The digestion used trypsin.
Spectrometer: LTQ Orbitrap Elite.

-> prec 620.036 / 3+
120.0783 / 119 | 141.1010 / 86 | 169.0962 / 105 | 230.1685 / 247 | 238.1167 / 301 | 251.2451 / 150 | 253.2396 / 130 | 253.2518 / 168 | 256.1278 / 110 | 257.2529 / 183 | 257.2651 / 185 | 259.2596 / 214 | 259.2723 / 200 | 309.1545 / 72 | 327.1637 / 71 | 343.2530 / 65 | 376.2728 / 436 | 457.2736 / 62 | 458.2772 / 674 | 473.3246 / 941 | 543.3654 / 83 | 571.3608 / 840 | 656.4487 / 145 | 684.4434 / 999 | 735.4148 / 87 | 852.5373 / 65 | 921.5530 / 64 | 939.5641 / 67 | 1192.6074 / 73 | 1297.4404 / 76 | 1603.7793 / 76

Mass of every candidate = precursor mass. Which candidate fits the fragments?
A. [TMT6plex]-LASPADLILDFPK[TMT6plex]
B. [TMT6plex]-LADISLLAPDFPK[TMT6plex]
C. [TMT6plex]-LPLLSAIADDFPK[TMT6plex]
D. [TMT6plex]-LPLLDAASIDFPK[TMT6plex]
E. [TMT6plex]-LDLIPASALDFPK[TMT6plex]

Candidate E, [TMT6plex]-LDLIPASALDFPK[TMT6plex].

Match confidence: 99%
Fragment matches:
imm(F) 120.0783
int(PA-CO) 141.1010
int(PA) 169.0962
intact tag 230.1685
int(PAS-H2O) 238.1167
int(PAS) 256.1278
int(PASA) 327.1637
b1 343.2530
y1 376.2728
b2 458.2772
y2 473.3246
a3 543.3654
b3 571.3608
a4 656.4487
b4 684.4434
y4 735.4148
b6 852.5373
b7-H2O 921.5530
b7 939.5641